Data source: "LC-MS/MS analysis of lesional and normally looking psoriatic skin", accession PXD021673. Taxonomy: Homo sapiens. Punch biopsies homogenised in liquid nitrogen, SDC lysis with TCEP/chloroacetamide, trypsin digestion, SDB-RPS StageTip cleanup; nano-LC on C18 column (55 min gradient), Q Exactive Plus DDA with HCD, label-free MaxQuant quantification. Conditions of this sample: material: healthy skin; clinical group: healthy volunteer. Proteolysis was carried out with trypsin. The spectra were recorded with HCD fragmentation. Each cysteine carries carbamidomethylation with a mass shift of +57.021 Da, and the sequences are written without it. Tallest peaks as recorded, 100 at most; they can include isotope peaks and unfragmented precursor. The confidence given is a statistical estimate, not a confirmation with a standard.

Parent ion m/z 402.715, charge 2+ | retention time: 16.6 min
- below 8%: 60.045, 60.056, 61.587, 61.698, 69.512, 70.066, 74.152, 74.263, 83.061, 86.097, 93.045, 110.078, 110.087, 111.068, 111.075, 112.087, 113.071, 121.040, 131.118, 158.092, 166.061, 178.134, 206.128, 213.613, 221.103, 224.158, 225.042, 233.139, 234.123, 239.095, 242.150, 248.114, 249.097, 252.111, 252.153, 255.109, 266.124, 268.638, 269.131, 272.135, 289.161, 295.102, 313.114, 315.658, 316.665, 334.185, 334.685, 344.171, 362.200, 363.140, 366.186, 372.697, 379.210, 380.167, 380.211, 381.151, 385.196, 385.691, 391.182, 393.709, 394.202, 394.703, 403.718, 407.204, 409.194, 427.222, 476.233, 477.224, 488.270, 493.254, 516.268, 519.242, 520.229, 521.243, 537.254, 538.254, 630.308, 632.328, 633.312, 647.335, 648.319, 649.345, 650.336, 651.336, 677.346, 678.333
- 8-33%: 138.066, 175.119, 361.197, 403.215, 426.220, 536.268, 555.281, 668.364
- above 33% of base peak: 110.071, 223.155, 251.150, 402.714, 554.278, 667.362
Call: HLHNGAR (confidence 55%)
Observed mass: 803.415 Da
Peaks accounted for:
86.097 → L/I immonium
110.071 → H immonium
112.087 → R-17 immonium
158.092 → y1-17
175.119 → y1
223.155 → a2
224.158 → a2+i
233.139 → b2-18
251.150 → b2
252.111 → internal-HN
252.153 → b2+i
269.131 → y5-17(2+)
315.658 → b6(2+)
334.185 → y6(2+)
334.685 → y6(2+)+i
380.167 → internal-HNGA
393.709 → prec-18(2+)
394.202 → prec-17(2+)
394.703 → prec-17(2+)+i
402.714 → prec(2+)
403.215 → prec(2+)+i
403.718 → prec(2+)+2i
537.254 → y5-17
538.254 → y5-17+i
554.278 → y5
555.281 → y5+i
630.308 → b6
650.336 → y6-17
651.336 → y6-17+i
667.362 → y6
668.364 → y6+i